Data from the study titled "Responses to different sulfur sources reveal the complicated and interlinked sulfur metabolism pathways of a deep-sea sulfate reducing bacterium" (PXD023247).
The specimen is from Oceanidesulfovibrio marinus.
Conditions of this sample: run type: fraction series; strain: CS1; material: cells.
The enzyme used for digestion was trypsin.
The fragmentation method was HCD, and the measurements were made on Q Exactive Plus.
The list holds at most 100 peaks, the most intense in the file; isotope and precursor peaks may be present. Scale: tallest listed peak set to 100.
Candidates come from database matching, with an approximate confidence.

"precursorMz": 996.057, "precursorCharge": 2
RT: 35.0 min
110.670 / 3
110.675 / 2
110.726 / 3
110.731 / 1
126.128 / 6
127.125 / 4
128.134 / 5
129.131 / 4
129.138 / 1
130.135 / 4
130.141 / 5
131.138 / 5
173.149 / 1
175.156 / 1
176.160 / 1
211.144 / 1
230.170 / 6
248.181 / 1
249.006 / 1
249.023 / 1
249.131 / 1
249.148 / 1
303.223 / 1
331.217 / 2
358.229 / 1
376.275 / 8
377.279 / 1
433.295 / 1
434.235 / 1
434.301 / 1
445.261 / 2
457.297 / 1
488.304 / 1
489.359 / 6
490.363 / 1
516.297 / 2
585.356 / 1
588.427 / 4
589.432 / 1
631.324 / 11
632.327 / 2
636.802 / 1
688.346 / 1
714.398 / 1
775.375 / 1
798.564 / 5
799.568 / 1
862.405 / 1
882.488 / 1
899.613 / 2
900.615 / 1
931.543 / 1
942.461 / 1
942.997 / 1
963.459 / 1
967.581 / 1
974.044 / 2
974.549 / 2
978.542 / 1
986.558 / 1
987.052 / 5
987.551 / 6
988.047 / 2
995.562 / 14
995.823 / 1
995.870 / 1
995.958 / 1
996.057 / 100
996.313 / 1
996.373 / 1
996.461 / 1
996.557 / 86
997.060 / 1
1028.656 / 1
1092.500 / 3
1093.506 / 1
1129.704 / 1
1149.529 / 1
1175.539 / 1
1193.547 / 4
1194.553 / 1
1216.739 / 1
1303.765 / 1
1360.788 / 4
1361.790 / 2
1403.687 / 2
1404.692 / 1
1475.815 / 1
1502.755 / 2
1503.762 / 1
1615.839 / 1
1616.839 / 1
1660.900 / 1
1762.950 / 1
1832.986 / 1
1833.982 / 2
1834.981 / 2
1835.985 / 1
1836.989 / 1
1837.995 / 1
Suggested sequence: [+229.1629]-TNADGSSTETPIVLK[+229.1629] (99%)
Modified residues: a TMT 6/10/11-plex tag on the N-terminus and a TMT 6/10/11-plex tag on K15 | Share of listed intensity explained: 62% | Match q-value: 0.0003 | Protein: Protein translocase subunit SecD (secD, A0A6P1ZJF9) | Location: 239-253 | Taxon: Oceanidesulfovibrio marinus
Ion assignments:
996.057,precursor^2
631.324,b4
376.275,y1
489.359,y2
987.551,precursor-H2O^2+i
230.170,tag ion
126.128,reporter ion
798.564,y5
130.141,reporter ion
128.134,reporter ion
987.052,precursor-H2O^2
131.138,reporter ion
1360.788,y11
129.131,reporter ion
130.135,reporter ion
127.125,reporter ion
588.427,y3
1193.547,b10
1092.500,b9
1361.790,y11+i
1502.755,b13
899.613,y6
988.047,precursor-H2O^2+2i
331.217,b1
632.327,b4+i
1403.687,b12
516.297,b3
445.261,b2
1615.839,b14
799.568,y5+i
1194.553,b10+i
862.405,b7
1503.762,b13+i
775.375,b6
490.363,y2+i
1475.815,y12
1028.656,y7
1093.506,b9+i
900.615,y6+i
1216.739,y9
1616.839,b14+i
1129.704,y8
688.346,b5
488.304,a3
1404.692,b12+i
589.432,y3+i
1660.900,y14
211.144,int. PI
963.459,b8
1175.539,b10-H2O
377.279,y1+i
129.138,reporter ion
1303.765,y10
303.223,a1